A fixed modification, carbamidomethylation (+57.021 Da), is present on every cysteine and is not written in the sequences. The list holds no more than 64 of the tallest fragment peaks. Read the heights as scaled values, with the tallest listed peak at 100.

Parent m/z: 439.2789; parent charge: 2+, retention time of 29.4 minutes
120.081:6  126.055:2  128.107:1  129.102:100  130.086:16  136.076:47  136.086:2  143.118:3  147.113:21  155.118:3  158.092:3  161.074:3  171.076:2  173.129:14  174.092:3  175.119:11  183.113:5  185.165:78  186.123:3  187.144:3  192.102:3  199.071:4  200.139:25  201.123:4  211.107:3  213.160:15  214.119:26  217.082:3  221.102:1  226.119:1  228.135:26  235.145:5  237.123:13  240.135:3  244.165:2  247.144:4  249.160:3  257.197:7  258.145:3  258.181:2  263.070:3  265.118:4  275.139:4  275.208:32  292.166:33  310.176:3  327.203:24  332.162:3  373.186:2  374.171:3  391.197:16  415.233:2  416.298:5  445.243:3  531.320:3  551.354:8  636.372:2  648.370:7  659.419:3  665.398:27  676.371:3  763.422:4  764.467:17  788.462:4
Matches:
1. IVNLYKK, 0.99
Chemical formula: C42H72N10O10
Monoisotopic mass: 876.5433 Da
Matched intensity: 77%
Bonds covered: 5 of 6
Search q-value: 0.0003
Protein: Metallo-beta-lactamase family protein (TDE_1078, Q73NS4)
Species: Treponema denticola
Neutral mass: 876.543 Da
Ion assignments: y1 147.11; y2 275.21; y4 551.35; y5 665.40; y6 764.47; b2 213.16; b3 327.20; y1-H2O 129.10; y1-NH3 130.09; y2-H2O 257.20; y2-NH3 258.18; y5-NH3 648.37; b3-NH3 310.18; a2 185.17; internal VN-CO 186.12; internal NL-CO 200.14; internal VN 214.12; internal NL 228.14; internal YK 292.17; internal NLY 391.20; Imm-Y 136.08

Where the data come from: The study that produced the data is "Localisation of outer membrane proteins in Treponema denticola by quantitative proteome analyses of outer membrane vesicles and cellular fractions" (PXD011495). The sample analysed here came from Treponema denticola ATCC 35405. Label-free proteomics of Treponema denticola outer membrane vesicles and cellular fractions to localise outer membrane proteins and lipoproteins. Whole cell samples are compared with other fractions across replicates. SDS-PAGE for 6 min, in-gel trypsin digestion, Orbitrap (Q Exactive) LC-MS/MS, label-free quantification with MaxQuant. Protease used: trypsin. MS instrument: Q Exactive.